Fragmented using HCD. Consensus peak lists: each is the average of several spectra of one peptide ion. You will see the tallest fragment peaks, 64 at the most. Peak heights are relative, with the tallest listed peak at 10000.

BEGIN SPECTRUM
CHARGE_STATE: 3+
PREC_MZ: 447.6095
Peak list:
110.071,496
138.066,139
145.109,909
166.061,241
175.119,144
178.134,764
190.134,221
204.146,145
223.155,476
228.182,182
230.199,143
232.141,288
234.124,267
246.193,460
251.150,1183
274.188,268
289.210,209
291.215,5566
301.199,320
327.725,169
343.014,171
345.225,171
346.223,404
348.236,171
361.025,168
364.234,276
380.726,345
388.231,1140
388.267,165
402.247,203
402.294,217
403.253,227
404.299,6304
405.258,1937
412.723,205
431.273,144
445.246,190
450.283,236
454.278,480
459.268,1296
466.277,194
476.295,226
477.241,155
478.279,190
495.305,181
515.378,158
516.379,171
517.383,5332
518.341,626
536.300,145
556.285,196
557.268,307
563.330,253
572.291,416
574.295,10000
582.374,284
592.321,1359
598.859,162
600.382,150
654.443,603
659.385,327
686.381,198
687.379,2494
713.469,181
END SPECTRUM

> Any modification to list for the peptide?
Yes. What should be reported: an iTRAQ 4-plex tag on the N-terminus and an iTRAQ 4-plex tag on K9.

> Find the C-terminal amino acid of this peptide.
K, lysine.

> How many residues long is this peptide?
Residue count: 9.

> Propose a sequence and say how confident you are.
[+144.1021]-SINDLHLIK[+144.1021]
Est. probability: 0.99
Alternatives: nothing close

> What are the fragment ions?
110.07 imm(H); 145.11 cleaved tag; 204.15 a1; 223.16 int. LH-CO; 232.14 b1; 251.15 int. LH; 274.19 y1-NH3; 291.22 y1; 327.73 y4++; 345.23 b2; 364.23 int. LHL; 404.30 y2; 412.72 b6++; 431.27 a3; 459.27 b3; 517.38 y3; 556.29 b4-H2O; 557.27 b4-NH3; 574.30 b4; 654.44 y4; 659.39 a5; 687.38 b5

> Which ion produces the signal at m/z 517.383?
Assignment for m/z 517.383: y3, i.e. the last 3 residues (LIK), charge 1+.

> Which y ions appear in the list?
y1, y2, y3 and y4.

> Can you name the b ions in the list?
b1, b2, b3, b4, b5 and b6.